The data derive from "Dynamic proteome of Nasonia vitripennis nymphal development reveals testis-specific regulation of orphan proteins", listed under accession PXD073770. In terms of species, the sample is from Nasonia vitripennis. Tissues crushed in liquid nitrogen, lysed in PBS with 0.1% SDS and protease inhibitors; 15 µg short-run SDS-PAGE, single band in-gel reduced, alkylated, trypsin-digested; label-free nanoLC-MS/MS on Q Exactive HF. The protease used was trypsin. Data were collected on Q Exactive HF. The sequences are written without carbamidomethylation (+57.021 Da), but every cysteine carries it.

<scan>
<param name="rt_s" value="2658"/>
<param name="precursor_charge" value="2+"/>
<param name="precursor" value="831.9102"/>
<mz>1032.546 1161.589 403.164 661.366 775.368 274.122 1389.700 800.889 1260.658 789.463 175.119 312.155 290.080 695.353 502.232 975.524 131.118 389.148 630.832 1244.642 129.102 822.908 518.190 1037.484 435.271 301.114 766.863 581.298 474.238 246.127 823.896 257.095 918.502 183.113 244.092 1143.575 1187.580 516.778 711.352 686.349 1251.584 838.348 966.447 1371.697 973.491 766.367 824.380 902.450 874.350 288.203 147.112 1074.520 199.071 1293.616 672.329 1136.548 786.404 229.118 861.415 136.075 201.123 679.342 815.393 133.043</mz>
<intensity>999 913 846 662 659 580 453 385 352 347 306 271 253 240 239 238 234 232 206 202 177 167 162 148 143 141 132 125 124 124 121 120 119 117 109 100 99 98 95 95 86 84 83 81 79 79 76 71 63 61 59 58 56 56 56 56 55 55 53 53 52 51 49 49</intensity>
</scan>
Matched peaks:
175.119 → y1+ +R
288.203 → y2+ +L
435.271 → y3+ +F
661.366 → y5+ +PE
789.463 → y6+ +K
918.502 → y7+ +E
975.524 → y8+ +G
1032.546 → y9+ +G
516.778 → y9++
1161.589 → y10+ +E
581.298 → y10++
1260.658 → y11+ +V
630.832 → y11++
1389.700 → y12+ +E
695.353 → y12++
775.368 → y13++ +C
274.122 → b2+ +IC
403.164 → b3+ +E
502.232 → b4+ +V
1143.575 → y10-H2O+
1371.697 → y12-H2O+
686.349 → y12-H2O++
766.367 → y13-H2O++
766.863 → y13-NH3++
246.127 → a2+
474.238 → a4+
822.908 → parent-H2O++
201.123 → internal EV-CO
229.118 → internal EV
290.080 → internal CE
389.148 → internal CEV
518.190 → internal CEVE
133.043 → C(cam) immonium
Likeliest peptide: ICEVEGGEKPEFLR (confidence 99%)
Intensity explained: 73%
Bonds covered: 12 of 13
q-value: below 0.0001
Residues the ladder does not order: P10-E11
Probably co-isolated: DQGIDVAKDAM[Oxidation]AMQR (2+), giving b2+ 244.092, b3+ 301.114, y7+ 838.348, y8+ 966.447, y9+ 1037.484, y10+ 1136.548, y11+ 1251.584